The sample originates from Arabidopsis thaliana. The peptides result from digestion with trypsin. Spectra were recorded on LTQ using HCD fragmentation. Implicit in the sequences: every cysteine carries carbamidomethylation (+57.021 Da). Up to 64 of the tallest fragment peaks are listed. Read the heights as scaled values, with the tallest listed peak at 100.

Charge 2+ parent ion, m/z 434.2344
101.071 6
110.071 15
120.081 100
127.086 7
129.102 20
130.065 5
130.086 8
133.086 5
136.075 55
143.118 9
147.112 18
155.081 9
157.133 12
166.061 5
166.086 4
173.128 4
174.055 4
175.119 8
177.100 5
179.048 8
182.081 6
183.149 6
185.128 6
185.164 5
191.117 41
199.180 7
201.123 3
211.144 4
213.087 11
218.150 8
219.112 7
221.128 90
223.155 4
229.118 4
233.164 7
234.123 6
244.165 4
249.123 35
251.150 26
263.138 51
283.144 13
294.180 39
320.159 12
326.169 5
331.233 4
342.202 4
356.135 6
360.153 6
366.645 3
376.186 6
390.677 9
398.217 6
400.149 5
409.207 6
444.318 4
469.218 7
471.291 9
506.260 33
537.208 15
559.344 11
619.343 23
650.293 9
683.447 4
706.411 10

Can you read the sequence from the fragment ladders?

From precursor m/z 434.2344 and charge 2+, the neutral mass comes to 866.454 Da.

y series from the C-terminal end, starting value H2O + H+ (19.018):
y1 147.112: +128.094 = K
y2 294.180: +147.068 = F
y3 409.207: +115.027 = D
y4 506.260: +97.053 = P
y5 619.343: +113.083 = L/I
Subtracting the last y ion from MH+: 248.12 = possibly F + T (order not shown)

These singly charged ions give only part of the sequence: [gap 248.12]LPDFK. Each L may be isoleucine.

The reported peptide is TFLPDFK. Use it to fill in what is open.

- TF: calculated 248.116, observed 248.12
The peptide's calculated mass is 866.454 Da.

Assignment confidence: very strong, 98%
Annotated peaks: 120.08 = imm F, 129.10 = y1-H2O, 130.09 = y1-NH3, 147.11 = y1, 221.13 = a2, 249.12 = b2, 294.18 = y2, 326.17 = int(LPD), 360.15 = int(PDF), 409.21 = y3, 506.26 = y4, 619.34 = y5